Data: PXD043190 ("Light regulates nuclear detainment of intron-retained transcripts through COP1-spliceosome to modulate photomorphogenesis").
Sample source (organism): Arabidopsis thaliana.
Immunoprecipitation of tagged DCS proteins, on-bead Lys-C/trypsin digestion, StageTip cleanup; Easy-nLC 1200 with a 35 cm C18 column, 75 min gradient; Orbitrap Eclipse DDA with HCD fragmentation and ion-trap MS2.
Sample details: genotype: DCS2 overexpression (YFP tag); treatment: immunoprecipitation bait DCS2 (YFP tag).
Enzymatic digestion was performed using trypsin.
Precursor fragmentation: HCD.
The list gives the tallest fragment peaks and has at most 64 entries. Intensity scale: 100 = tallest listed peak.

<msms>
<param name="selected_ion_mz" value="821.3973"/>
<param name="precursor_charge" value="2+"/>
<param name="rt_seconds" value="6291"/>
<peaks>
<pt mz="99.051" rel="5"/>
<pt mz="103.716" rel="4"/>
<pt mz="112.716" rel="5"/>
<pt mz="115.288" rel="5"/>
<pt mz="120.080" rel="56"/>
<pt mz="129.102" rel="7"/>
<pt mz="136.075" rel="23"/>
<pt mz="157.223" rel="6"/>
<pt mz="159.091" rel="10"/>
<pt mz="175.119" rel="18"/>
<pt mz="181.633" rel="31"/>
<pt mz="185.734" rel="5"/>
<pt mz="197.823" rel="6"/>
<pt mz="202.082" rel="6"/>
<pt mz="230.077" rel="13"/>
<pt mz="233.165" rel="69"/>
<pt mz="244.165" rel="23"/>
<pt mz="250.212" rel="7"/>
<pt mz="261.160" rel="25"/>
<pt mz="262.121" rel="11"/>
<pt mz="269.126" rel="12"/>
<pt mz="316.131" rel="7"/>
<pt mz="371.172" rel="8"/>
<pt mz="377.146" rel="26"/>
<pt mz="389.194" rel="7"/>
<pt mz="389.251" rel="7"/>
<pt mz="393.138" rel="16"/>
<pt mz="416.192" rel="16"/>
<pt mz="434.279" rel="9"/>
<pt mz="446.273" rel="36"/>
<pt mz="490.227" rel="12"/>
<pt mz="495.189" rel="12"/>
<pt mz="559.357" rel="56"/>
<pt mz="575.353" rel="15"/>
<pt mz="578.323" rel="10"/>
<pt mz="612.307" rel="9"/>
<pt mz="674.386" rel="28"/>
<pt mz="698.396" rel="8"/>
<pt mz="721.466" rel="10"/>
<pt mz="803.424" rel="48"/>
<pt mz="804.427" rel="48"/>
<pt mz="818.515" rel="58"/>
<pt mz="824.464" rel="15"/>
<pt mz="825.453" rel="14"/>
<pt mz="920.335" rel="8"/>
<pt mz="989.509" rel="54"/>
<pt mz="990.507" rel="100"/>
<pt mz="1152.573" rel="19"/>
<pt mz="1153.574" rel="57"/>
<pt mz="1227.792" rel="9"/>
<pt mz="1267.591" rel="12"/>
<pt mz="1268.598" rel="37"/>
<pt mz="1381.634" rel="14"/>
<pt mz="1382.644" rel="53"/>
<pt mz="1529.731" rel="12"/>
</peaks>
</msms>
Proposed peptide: LFNDYWEDIGTIR (high, 99%)
Modifications: none; Formula: C76H108N18O23; Mass error: -2.1 ppm; Share of listed intensity explained: 51%; Bonds covered: 10 of 12; Observed mass: 1640.780 Da; Cleavage: one end was not made by the enzyme; Order taken from the database: L1-F2, T11-I12
Peaks accounted for: {"y1": 175.12, "y3": 389.25, "y4": 446.27, "y5": 559.36, "y6": 674.39, "y7": 803.42, "y8": 989.51, "y9": 1152.57, "y10": 1267.59, "y11": 1381.63, "b2": 261.16, "b4": 490.23, "a2": 233.17, "int ND-28": 202.08, "int ND": 230.08, "int FN": 262.12, "int WE": 316.13, "int FND": 377.15, "int NDY": 393.14, "imm(F)": 120.08, "imm(Y)": 136.08, "imm(W)": 159.09, "y7 13C": 804.43}